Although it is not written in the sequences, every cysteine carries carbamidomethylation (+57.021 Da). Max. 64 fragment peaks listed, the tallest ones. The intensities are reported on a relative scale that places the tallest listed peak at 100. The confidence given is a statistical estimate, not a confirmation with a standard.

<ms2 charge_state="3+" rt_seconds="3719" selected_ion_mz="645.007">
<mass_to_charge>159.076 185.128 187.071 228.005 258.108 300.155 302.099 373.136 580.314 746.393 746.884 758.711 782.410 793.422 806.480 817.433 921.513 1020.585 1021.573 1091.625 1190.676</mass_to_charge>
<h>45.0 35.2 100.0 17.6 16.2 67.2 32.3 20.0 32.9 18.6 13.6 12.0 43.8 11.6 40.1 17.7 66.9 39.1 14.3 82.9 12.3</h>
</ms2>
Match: DALAAGEDVAVDLLNYRK
ID confidence: 0.99
Modified residues: none
Monoisotopic mass: 1931.9953 Da
Cleavages seen: 9 of 17
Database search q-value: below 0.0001
Fragment matches:
a2+ 159.076
int AL 185.128
b2+ 187.071
int AGE 258.108
b3+ 300.155
int GED 302.099
int AGED 373.136
y4+ 580.314
y13++ 746.393
y6+ 806.480
y15++ 817.433
y7+ 921.513
y8+ 1020.585
y9+ 1091.625
y10+ 1190.676

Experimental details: This sample is of Caulobacter vibrioides origin. Recorded for this sample: strain: NA1000 derivative; material: cells; extract: anti-FLAG co-immunoprecipitation after formaldehyde crosslinking. Protein digestion was performed with trypsin. How were the spectra acquired? On Q Exactive Plus, using HCD.